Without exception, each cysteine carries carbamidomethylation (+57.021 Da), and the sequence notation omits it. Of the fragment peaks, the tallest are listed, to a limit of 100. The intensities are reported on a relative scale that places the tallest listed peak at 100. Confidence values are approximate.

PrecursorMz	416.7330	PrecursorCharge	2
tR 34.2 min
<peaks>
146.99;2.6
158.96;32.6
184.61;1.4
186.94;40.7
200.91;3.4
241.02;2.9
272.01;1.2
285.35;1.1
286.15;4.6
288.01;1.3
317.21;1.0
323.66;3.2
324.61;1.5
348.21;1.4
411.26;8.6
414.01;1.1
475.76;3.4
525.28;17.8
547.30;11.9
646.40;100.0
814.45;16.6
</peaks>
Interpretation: SVVTEVAK
Posterior probability: 98%
Mods: none
Calculated monoisotopic mass: 831.4702 Da
Share of listed intensity explained: 76%
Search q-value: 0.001
Neutral mass: 831.451 Da
Fragment matches: {"y1": 146.99, "a2": 158.96, "b2": 186.94, "b3": 286.15, "y3": 317.21, "y6++": 323.66, "y5": 547.30, "y6": 646.40}

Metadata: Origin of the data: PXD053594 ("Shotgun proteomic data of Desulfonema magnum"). The sample was prepared from Desulfonema magnum str. Montpellier. Sample details: material: cells; medium: propionate; extract: whole-cell lysate, in-solution tryptic digest (shotgun). Peptides were produced with trypsin as the protease. The instrument used was Bruker Daltonics amaZon series. Expect fragment mass errors of up to 0.5 m/z.